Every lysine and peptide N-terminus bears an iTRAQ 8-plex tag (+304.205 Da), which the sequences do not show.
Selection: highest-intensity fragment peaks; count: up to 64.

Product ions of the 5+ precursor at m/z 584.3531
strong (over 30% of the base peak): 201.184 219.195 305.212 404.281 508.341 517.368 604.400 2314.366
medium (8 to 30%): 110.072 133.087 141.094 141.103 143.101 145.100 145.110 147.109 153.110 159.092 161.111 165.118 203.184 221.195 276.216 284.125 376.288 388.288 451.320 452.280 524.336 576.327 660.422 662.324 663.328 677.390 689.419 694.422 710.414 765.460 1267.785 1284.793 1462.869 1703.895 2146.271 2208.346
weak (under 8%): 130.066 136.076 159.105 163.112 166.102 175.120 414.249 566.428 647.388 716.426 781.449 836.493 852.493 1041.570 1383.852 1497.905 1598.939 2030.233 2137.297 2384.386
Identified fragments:
- 159.092: W immonium
- 284.125: int PAD
- 305.212: whole tag
- 376.288: a1
- 404.281: b1
- 451.320: y1
- 508.341: y2
- 517.368: b2
- 604.400: b3
- 660.422: b7++
- 689.419: b11+++
- 710.414: y3
- 716.426: int PADK
- 781.449: y4
- 852.493: y5
- 1267.785: y6-NH3
- 1284.793: y6
- 1383.852: y7
- 1497.905: y8
- 1598.939: y9
- 2137.297: b12
- 2146.271: y11
- 2208.346: b13
- 2314.366: y13
- 2384.386: y14-NH3
Candidates:
- VLSPADKTNVKAAW[+15.9949]GK	55%
Measured neutral mass: 2916.729 Da

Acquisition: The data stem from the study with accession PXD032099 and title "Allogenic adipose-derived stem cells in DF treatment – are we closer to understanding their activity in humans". The sample under study is from Homo sapiens. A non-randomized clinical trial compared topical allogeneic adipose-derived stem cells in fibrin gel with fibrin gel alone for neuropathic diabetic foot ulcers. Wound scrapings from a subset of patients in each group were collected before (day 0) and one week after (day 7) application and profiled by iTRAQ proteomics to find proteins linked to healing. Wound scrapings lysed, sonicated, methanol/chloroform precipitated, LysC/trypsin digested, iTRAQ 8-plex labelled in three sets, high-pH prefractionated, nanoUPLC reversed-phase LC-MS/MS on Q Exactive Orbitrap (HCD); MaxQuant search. Conditions of this sample: material: wound scraping; clinical group: neuropathic diabetic foot ulcer. Digestion: trypsin. The data come from Q Exactive. Peaks come from MaxQuant's processed lists, in which most multiply charged fragments are given as 1+.